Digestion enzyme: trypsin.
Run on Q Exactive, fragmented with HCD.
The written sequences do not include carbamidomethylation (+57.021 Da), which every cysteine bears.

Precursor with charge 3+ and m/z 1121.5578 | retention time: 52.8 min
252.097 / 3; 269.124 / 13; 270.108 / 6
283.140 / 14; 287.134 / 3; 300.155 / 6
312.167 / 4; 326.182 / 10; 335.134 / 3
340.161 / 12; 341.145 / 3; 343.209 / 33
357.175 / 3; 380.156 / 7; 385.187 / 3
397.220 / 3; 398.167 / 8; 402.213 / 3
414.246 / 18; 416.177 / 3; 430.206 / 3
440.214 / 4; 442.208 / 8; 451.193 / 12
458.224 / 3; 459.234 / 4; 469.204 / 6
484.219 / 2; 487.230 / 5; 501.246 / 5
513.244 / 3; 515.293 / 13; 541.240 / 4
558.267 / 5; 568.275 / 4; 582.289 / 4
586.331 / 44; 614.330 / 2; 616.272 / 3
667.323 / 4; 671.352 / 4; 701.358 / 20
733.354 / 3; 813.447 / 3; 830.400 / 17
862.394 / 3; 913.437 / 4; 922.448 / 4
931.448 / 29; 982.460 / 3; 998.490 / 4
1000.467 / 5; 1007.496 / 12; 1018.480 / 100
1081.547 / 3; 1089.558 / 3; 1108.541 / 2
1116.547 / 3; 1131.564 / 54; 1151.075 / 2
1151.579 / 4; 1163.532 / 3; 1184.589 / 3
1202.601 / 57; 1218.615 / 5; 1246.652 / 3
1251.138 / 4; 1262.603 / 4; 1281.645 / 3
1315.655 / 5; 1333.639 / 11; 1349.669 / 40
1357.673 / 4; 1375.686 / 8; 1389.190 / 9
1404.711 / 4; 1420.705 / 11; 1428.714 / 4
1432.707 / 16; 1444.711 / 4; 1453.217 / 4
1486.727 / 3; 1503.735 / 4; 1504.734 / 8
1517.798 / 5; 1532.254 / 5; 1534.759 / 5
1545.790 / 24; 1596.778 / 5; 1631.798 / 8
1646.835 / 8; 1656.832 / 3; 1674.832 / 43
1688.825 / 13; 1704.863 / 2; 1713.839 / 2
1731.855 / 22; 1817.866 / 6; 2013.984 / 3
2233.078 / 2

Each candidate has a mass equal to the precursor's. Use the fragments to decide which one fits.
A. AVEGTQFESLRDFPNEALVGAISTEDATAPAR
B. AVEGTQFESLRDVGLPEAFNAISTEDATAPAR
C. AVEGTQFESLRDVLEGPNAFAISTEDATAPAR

Option C: AVEGTQFESLRDVLEGPNAFAISTEDATAPAR. Matched b and y ions per candidate: 27 for A, 29 for B and 38 for C.

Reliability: near certain
Matched peaks: 343.21: y3 +PAR, 414.25: y4 +A, 515.29: y5 +T, 586.33: y6 +A, 701.36: y7 +D, 830.40: y8 +E, 931.45: y9 +T, 1018.48: y10 +S, 1131.56: y11 +I, 1202.60: y12 +A, 1349.67: y13 +F, 1420.71: y14 +A, 1534.76: y15 +N, 1631.80: y16 +P, 1688.83: y17 +G, 1817.87: y18 +E, 1151.08: y22²⁺, 1251.14: y24²⁺ +SL, 1315.66: y25²⁺ +E, 1453.22: y27²⁺ +QF, 1503.74: y28²⁺ +T, 1532.25: y29²⁺ +G, 1596.78: y30²⁺ +E, 300.16: b3 +AVE, 357.18: b4 +G, 458.22: b5 +T, 733.35: b7 +QF, 862.39: b8 +E, 1218.62: b11 +SLR, 1333.64: b12 +D, 667.32: b12²⁺, 1432.71: b13 +V, 1545.79: b14 +L, 1674.83: b15 +E, 1731.86: b16 +G, 2013.98: b19 +PNA, 1007.50: b19²⁺, 1116.55: b21²⁺ +FA, 326.18: y3-NH3, 397.22: y4-NH3, 913.44: y9-H2O, 1000.47: y10-H2O, 1184.59: y12-H2O, 1444.71: y27-NH3²⁺, 440.21: b5-H2O, 568.28: b6-H2O, 1656.83: b15-H2O, 1713.84: b16-H2O, 998.49: b19-H2O²⁺, 1404.71: a13, 1517.80: a14, 1646.84: a15, 269.12: int GPN, 283.14: int PNA, 287.13: int GTQ, 340.16: int GPNA, 398.17: int EGPN, 416.18: int EGTQ, 430.21: int PNAF, 501.25: int PNAFA, 614.33: int PNAFAI, 1151.58: y22²⁺ isotope